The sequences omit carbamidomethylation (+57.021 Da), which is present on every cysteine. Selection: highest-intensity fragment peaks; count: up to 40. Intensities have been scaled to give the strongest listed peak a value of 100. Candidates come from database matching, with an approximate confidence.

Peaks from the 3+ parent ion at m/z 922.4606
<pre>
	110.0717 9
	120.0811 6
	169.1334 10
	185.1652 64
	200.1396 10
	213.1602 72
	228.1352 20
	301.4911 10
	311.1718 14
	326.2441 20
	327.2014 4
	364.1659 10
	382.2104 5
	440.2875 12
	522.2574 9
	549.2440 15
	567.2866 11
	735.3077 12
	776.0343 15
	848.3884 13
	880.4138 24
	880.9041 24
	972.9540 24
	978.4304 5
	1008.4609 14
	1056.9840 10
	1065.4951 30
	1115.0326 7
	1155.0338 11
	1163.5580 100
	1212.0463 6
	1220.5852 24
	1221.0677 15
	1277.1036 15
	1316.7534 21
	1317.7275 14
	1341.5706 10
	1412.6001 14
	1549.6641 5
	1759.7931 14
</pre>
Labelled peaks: [(364.1659, "y3"), (549.2440, "y5"), (735.3077, "y7"), (848.3884, "y8"), (1341.5706, "y12"), (1412.6001, "y13"), (1549.6641, "y14"), (1759.7931, "y16"), (880.4138, "y16^2"), (972.9540, "y18^2"), (1008.4609, "y19^2"), (1065.4951, "y20^2"), (1115.0326, "y21^2"), (1163.5580, "y22^2"), (1220.5852, "y23^2"), (1277.1036, "y24^2"), (213.1602, "b2"), (326.2441, "b3"), (440.2875, "b4"), (1056.9840, "y20-NH3^2"), (1155.0338, "y22-NH3^2"), (1212.0463, "y23-NH3^2"), (185.1652, "a2"), (200.1396, "int(LN-CO)"), (228.1352, "int(LN)"), (311.1718, "int(NPV)"), (382.2104, "int(PVNA)"), (567.2866, "int(PVNAGQ)"), (110.0717, "Imm-H")]
Possible identities:
1. VILNPVNAGQPLHASNYELADNAGCK, 99%
Mods: only the fixed ones | Precursor error: -0.1 ppm | Share of listed intensity explained: 82% | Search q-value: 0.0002 | Protein match: Inositol 1,4,5-trisphosphate receptor (ITPR3, A0A8V1ACE6) | Taxon: Gallus gallus | Neutral mass: 2764.360 Da

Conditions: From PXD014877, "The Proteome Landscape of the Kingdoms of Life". The proteins had been digested by trypsin. The fragmentation method was HCD, and the measurements were made on Q Exactive.